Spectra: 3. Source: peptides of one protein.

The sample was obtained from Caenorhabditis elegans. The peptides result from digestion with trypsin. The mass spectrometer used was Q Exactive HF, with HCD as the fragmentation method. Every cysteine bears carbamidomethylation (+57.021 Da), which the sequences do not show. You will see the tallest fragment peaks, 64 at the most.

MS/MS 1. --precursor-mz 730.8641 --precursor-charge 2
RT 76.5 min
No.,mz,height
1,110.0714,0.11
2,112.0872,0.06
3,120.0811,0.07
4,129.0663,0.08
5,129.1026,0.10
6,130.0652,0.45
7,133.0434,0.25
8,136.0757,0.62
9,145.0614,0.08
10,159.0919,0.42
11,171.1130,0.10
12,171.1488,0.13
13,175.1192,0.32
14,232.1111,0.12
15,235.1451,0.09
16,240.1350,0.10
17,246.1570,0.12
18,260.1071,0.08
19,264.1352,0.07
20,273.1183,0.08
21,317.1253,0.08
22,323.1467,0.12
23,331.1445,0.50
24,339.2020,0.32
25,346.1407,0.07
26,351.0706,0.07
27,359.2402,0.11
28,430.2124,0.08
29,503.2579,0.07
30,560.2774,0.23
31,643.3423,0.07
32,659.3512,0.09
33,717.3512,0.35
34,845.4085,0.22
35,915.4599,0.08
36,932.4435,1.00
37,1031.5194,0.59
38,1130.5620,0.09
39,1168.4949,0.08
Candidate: LGCVVSQGGEDAIR (99%)
Marked peaks:
112.0872	imm. R-NH3
133.0434	imm. C(cam)
171.1130	b2
175.1192	y1
232.1111	internal CV-CO
260.1071	internal CV
273.1183	internal SQG
317.1253	internal GCV
331.1445	b3
359.2402	y3
430.2124	b4
717.3512	y7
845.4085	y8
932.4435	y9
1031.5194	y10

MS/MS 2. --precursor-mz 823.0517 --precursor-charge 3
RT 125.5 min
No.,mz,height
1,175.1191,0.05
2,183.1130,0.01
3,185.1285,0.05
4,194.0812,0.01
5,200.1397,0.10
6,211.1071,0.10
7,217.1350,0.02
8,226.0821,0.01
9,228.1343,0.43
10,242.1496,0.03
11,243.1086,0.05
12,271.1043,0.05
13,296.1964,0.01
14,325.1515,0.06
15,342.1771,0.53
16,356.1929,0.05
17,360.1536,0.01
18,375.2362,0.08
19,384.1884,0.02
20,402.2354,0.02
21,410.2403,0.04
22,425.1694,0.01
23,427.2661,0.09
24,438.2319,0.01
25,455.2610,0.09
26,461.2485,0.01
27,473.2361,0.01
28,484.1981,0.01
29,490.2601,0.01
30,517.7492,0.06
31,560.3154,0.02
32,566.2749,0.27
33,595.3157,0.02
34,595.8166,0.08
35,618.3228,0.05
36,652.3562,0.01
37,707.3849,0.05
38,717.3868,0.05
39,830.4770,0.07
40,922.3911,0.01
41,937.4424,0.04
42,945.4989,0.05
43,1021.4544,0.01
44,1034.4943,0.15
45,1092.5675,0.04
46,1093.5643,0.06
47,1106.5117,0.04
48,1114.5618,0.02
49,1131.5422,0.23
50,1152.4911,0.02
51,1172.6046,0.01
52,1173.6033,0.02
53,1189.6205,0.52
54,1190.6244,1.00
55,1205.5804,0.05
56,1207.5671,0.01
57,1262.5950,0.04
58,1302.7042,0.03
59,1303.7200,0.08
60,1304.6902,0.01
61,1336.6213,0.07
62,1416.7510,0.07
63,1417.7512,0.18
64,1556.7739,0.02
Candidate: AIGFSVFHSCVMPPDDFVANTR (90%)
Marked peaks:
175.1191	y1
185.1285	b2
242.1496	b3
425.1694	internal PPDD
461.2485	y4
484.1981	internal HSCV
517.7492	y9++
560.3154	y5
566.2749	y10++
707.3849	y6
937.4424	y8
1034.4943	y9
1106.5117	b10
1131.5422	y10
1205.5804	b11
1262.5950	y11
1336.6213	b12
Likely interfering peptide: VQNLPFDLVQDSIR, 2+, precursor 822.44. Ions: b2 228.1343, b3 342.1771, y3 375.2362, b4 455.2610, y4 490.2601, y5 618.3228, y6 717.3868, y7 830.4770, y8 945.4989, y9 1092.5675, y10 1189.6205, y11 1302.7042, y12 1416.7510

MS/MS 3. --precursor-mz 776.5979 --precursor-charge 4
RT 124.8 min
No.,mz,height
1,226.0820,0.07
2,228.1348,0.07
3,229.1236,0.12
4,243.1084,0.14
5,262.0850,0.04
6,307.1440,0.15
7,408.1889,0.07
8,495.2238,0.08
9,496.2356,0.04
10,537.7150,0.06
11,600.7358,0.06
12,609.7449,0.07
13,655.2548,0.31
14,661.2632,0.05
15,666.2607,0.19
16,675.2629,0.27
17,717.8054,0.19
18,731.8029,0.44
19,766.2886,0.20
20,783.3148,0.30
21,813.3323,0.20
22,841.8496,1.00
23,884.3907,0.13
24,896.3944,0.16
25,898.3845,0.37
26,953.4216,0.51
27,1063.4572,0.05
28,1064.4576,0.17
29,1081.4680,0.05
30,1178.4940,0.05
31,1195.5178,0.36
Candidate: RPTFCDHCGSMLYGLINQGLQCSTCK (99%)
Marked peaks:
228.1348	internal IN
243.1084	internal NQ
262.0850	internal TC
307.1440	y2
408.1889	y3
495.2238	y4
537.7150	b8++
600.7358	b10-H2O++
609.7449	b10++
655.2548	y5
666.2607	b11-H2O++
675.2629	b11++
731.8029	b12++
766.2886	y6-NH3
783.3148	y6
813.3323	b13++
841.8496	b14++
896.3944	y7
898.3845	b15++
953.4216	y8
1063.4572	y9-H2O
1064.4576	y9-NH3
1081.4680	y9
1178.4940	y10-NH3
1195.5178	y10

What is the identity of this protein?
Protein kinase C-like 1B (pkc-1, P34885).

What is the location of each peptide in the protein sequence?
AIGFSVFHSCVMPPDDFVANTR (77-98), RPTFCDHCGSMLYGLINQGLQCSTCK (258-283), LGCVVSQGGEDAIR (620-633).

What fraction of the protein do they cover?
They account for 62 of the protein's 707 residues (9%).